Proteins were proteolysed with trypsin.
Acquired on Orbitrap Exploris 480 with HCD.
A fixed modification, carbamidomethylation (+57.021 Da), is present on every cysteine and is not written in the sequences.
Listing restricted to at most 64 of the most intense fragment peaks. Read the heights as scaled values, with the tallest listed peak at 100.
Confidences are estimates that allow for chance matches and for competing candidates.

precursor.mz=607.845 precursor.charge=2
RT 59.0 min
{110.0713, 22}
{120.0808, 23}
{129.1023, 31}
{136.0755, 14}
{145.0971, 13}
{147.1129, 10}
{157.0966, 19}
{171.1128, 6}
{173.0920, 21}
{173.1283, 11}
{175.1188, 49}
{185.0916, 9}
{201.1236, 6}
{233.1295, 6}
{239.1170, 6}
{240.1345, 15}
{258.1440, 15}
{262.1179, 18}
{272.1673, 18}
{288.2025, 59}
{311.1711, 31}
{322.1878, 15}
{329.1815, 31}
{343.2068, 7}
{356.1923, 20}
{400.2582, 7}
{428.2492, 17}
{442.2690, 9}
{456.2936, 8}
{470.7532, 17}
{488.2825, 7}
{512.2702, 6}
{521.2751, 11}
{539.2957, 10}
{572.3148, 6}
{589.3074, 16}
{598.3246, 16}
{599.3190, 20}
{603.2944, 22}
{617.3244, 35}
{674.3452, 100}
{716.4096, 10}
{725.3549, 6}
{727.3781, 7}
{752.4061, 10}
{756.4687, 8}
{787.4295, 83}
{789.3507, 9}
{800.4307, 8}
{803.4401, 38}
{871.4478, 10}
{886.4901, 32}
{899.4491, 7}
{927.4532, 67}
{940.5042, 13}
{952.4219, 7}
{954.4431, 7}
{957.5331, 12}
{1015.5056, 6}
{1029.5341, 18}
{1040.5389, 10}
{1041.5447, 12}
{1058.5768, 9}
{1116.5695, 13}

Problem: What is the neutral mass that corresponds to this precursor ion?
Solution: 1213.675 Da = 2 × (m/z − 1.00728).

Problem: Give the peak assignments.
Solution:
m/z 147.1129: y1 +K
m/z 617.3244: y6
m/z 674.3452: y7 +G
m/z 787.4295: y8 +L
m/z 886.4901: y9 +V
m/z 957.5331: y10 +A
m/z 1058.5768: y11 +T
m/z 157.0966: b2 +GV
m/z 258.1440: b3 +T
m/z 329.1815: b4 +A
m/z 428.2492: b5 +V
m/z 940.5042: y10-NH3
m/z 470.7532: y10-NH3++
m/z 240.1345: b3-H2O
m/z 311.1711: b4-H2O
m/z 129.1023: a2
m/z 145.0971: int(TA-CO)
m/z 171.1128: int(AV)
m/z 173.0920: int(TA)
m/z 173.1283: int(VT-CO)
m/z 201.1236: int(VT)

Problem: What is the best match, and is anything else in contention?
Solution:
- GVTAVLGPTNTGK: good, 90%

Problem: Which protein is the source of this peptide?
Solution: Helicase (RL4618, Q1MAD7, Rhizobium johnstonii), residues 14 to 26; it is shared, with other genes numbering 18.

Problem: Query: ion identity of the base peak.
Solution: Ion: y7. m/z: 674.3452. Corresponds to the last 7 residues (GPTNTGK), charge 1+.